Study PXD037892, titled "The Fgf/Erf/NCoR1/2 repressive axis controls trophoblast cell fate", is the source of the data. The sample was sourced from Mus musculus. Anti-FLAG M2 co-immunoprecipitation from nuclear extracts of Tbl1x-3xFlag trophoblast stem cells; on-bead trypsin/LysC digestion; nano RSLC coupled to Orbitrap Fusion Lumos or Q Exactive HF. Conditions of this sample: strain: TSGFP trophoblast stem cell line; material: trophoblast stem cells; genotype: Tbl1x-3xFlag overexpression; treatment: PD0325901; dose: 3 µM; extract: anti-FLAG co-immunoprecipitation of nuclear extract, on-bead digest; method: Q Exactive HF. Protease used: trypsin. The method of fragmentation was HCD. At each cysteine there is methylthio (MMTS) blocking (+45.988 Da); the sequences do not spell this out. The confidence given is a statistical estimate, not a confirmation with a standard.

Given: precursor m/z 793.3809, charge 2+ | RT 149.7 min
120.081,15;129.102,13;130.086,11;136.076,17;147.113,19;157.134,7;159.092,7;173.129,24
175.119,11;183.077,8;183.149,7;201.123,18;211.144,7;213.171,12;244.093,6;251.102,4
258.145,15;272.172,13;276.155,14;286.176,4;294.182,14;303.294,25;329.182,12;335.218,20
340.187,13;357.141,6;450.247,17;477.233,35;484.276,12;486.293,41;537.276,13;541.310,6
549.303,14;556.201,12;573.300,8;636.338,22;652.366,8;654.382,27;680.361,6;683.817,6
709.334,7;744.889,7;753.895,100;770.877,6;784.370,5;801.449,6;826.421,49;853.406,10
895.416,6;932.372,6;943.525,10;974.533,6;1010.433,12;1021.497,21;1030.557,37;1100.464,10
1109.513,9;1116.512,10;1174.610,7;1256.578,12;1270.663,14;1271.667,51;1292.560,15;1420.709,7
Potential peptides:
#1 TMDYLVTQIMDQK - 60%
#2 none of these - 40%
Observed mass: 1584.747 Da
Marked peaks: 129.10 [y1-H2O], 130.09 [y1-NH3], 136.08 [imm. Y], 147.11 [y1], 258.15 [y2-NH3], 784.37 [p-H2O++]